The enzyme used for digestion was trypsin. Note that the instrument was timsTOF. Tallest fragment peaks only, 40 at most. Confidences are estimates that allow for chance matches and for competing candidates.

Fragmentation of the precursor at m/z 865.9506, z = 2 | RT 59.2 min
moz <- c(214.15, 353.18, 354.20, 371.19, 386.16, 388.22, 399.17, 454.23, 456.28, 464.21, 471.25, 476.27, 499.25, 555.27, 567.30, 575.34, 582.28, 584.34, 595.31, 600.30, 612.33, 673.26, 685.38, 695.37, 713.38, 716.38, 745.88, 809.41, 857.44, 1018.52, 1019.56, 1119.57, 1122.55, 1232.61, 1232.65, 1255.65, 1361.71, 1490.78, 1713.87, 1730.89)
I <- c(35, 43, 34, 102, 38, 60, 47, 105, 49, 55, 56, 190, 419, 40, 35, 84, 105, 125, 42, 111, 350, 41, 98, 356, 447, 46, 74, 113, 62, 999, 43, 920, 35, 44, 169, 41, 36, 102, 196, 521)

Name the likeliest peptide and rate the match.
IQEQLTPSQMVSLEK
Match confidence: very strong

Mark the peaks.
1018.52: y9
1119.57: y10
1730.89: precursor
713.38: b6
499.25: b4
695.37: b6-H2O
612.33: b5
476.27: y4
1232.65: y11
584.34: a5
809.41: y14²⁺
371.19: b3
575.34: y5
857.44: precursor-NH3²⁺
353.18: b3-H2O
595.31: b5-NH3
1255.65: b11
386.16: internal-QEQ
214.15: a2

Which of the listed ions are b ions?
b3, b4, b5, b6 and b11.

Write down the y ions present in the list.
y4, y5, y9, y10, y11 and y14.

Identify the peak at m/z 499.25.
m/z 499.25 = b4; the first 4 residues (IQEQ), charge 1+.

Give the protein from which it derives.
Transcription factor A, mitochondrial (TFAM, Q0II87), residues 117 to 131.